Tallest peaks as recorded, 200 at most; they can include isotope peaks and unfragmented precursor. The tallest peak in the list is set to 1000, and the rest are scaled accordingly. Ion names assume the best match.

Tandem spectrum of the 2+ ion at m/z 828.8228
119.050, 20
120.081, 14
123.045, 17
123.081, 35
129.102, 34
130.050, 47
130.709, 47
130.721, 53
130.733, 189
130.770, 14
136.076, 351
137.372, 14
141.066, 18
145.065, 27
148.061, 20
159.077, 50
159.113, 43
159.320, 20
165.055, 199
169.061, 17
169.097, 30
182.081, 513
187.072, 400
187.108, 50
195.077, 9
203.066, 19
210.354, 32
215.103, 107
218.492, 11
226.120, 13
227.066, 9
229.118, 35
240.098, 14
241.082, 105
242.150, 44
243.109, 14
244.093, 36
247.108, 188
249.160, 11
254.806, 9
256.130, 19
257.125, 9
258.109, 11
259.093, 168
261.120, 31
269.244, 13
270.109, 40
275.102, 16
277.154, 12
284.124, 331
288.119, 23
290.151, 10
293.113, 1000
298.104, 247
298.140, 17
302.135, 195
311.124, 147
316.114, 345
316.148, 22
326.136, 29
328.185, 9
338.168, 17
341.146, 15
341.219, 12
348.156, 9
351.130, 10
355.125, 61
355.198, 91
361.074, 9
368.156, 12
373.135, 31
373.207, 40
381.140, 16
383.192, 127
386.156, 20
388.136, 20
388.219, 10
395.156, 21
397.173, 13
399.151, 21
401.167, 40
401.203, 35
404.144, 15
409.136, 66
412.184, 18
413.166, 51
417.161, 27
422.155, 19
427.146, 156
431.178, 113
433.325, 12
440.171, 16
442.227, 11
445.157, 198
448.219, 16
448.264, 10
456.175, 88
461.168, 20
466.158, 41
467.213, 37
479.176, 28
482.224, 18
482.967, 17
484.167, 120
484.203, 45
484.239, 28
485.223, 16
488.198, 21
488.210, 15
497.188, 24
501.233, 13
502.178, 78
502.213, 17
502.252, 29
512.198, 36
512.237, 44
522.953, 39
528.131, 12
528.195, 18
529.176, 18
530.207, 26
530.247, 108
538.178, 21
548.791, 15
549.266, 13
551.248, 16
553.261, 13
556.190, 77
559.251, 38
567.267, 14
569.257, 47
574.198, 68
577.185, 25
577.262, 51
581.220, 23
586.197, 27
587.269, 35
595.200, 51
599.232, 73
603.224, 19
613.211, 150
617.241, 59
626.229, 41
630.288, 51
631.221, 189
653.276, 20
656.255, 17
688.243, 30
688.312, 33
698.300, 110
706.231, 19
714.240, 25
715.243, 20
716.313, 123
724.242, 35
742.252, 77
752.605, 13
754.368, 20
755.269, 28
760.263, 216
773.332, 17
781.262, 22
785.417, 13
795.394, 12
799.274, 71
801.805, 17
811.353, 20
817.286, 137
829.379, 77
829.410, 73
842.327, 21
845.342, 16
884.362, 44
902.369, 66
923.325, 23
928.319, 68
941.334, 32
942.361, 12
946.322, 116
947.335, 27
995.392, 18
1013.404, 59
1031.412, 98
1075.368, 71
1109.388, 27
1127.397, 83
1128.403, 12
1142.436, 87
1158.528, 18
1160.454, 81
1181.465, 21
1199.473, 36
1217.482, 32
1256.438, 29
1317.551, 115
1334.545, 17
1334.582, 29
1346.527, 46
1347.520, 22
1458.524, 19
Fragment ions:
182.081,y1
311.124,y2
440.171,y3
497.188,y4
626.229,y5
755.269,y6
941.334,y8
1127.397,y10
1256.438,y11
215.103,b2
302.135,b3
401.203,b4
530.247,b5
587.269,b6
716.313,b7
773.332,b8
902.369,b9
1031.412,b10
1160.454,b11
1217.482,b12
1346.527,b13
293.113,y2-H2O
422.155,y3-H2O
479.176,y4-H2O
923.325,y8-H2O
1109.388,y10-H2O
284.124,b3-H2O
383.192,b4-H2O
512.237,b5-H2O
569.257,b6-H2O
698.300,b7-H2O
884.362,b9-H2O
1013.404,b10-H2O
1142.436,b11-H2O
1199.473,b12-H2O
187.108,a2
373.207,a4
502.252,a5
688.312,a7
159.077,internal EG-CO
169.061,internal EG-H2O
187.072,internal EG
203.066,internal DS
229.118,internal VE
241.082,internal EE-H2O
244.093,internal GEG
259.093,internal EE
298.104,internal EGE-H2O
298.140,internal SVE-H2O
316.114,internal EGE
316.148,internal SVE
373.135,internal EGEG
388.136,internal EEE
431.178,internal DSVE
445.157,internal EGEE
136.076,imm(Y)
1128.403,y10 iso1
1347.520,b13 iso1
Sequences that fit:
* VDSVEGEGEEEGEEY, very strong
Mods: none; Elemental formula: C67H97N15O34; Calculated mass: 1655.6322 Da; Mass error: -0.7 ppm; Intensity explained: 53%; Observed mass: 1655.631 Da; Stretches of unproven order: V1-D2

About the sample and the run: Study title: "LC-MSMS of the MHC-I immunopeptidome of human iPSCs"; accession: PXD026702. The sample was sourced from Homo sapiens. The peptides under study were measured in the absence of a protease digestion step. The data come from Q Exactive HF.